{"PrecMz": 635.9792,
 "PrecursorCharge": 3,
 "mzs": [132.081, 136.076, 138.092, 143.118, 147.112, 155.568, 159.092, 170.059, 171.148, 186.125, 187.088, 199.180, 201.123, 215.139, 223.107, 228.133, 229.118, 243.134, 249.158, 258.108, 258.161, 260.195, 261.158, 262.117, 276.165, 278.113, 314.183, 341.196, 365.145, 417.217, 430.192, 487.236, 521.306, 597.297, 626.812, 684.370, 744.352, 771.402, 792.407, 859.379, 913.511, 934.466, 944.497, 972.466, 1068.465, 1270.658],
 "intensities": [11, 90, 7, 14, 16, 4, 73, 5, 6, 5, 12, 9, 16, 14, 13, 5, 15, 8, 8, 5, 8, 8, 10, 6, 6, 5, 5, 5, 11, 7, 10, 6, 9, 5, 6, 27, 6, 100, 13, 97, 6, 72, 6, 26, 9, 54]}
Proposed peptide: (+57.02)-KQETEADLYSYNFLK
Probability: 55%
Also possible: K(+57.02)QETEADLYSYNFLK - 30%
Positional isomers that this scan does not fully resolve.
From protein: Putative metalloprotease (SAMN05444388_103210, A0A1M5KTU8)
Position in protein: 189-203
Organism: Flavobacterium johnsoniae
Peak labels, taking the likeliest candidate:
imm(Y)	136.076
y1	147.112
b1	186.125
int DL-CO	201.123
int DL	229.118
int QE	258.108
y2	260.195
y4++	261.158
int NF	262.117
int YN	278.113
b2	314.183
int SYN	365.145
b7++	430.192
y4	521.306
y5	684.370
b6	744.352
y6	771.402
b7	859.379
y7	934.466
b8	972.466

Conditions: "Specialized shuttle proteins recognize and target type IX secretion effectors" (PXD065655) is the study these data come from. The sample originates from Flavobacterium johnsoniae. The sample: strain: CJ1827 (streptomycin-resistant derivative of ATCC 17061); material: cell lysate; medium: Casitone Yeast Extract (CYE); extract: anti-GFP co-immunoprecipitation after DSSO cross-linking. Digestion: trypsin. Spectra were acquired on Q Exactive Plus. Multiply charged fragments may be listed at their singly charged m/z, since the data were charge-deconvoluted.